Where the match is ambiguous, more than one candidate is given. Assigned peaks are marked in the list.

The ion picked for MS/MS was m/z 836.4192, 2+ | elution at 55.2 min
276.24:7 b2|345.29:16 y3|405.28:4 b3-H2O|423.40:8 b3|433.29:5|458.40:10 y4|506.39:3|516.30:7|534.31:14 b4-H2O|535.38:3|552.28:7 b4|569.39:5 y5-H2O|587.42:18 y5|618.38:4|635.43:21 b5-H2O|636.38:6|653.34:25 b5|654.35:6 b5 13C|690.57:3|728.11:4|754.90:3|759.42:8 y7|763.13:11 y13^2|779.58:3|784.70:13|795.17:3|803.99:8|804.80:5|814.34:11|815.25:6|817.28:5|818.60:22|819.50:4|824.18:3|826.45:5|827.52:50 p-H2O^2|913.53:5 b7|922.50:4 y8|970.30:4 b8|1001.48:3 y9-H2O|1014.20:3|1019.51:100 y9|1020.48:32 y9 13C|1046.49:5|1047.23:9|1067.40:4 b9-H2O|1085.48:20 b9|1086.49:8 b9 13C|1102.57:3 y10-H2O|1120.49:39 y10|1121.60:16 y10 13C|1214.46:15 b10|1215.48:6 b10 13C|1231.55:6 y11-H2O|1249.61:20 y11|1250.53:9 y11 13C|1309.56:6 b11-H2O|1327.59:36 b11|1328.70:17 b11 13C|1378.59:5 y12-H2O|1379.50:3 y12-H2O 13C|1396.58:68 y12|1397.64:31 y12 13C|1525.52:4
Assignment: FKFETPYGDELPTK (99%)
Modified residues: none; Elemental formula: C79H114N16O24; Precursor error: +2.8 ppm; Precursor neutral mass: 1670.824 Da; Order taken from the database: P12-K14

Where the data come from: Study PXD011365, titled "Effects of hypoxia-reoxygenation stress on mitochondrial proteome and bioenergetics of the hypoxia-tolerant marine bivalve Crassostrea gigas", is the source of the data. The material is from Magallana gigas. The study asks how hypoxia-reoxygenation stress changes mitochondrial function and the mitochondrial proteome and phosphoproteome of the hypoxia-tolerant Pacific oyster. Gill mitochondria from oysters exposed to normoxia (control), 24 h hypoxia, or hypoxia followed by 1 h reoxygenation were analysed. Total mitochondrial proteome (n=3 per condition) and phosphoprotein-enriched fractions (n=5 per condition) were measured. Experimental condition: material: gill mitochondria. Enzyme used for proteolysis: trypsin. Fragmented using CID. Fragments were measured at unit resolution, so match them within 0.5 m/z.